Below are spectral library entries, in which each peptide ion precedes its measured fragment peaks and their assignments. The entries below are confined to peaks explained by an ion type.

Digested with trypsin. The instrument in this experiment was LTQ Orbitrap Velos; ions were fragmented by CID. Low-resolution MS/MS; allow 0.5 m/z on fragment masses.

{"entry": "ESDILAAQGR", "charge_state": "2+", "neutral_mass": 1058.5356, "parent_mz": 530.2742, "mz": [232.12, 304.22, 360.23, 417.20, 427.22, 431.28, 445.29, 502.35, 521.11, 540.34, 558.35, 611.36, 615.45, 616.43, 629.42, 682.48, 700.38, 728.54], "relInt": [88, 119, 369, 118, 427, 742, 197, 999, 676, 302, 171, 509, 661, 107, 207, 222, 113, 79], "assignment": ["y2", "a3", "y3", "a4", "b4-H2O", "y4", "b4", "y5", "precursor-H2O++", "b5-H2O", "b5", "b6-H2O", "y6", "y6 isotope", "b6", "b7-H2O", "b7", "y7"]}
Posterior probability: 0.99

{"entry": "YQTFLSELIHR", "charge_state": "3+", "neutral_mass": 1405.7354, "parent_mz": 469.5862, "mz": [275.09, 292.09, 312.21, 377.73, 425.32, 426.37, 434.41, 507.97, 538.35, 549.46, 558.51, 613.78, 622.53, 754.48], "relInt": [41, 124, 40, 36, 64, 24, 32, 79, 31, 91, 999, 116, 76, 18], "assignment": ["b2-NH3", "b2", "y2", "y6++", "y3", "y3 isotope", "y7++", "y8++", "y4", "y9-H2O++", "y9++", "y10-H2O++ or y10-NH3++", "y10++", "y6"]}
Posterior probability: 0.99

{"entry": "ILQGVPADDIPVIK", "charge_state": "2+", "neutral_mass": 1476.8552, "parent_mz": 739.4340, "mz": [355.38, 412.29, 456.34, 483.39, 493.38, 494.41, 511.34, 512.41, 569.47, 617.47, 626.34, 967.62, 968.63, 1022.60, 1123.69, 1124.68], "relInt": [30, 20, 38, 69, 18, 34, 210, 20, 12, 25, 72, 999, 306, 49, 77, 20], "assignment": ["b3", "b4", "y4", "a5", "b5-H2O", "b5-NH3", "b5", "b5 isotope", "y5", "y12-H2O++", "y12++", "y9", "y9 isotope", "b10", "y11", "y11 isotope"]}
Posterior probability: 0.99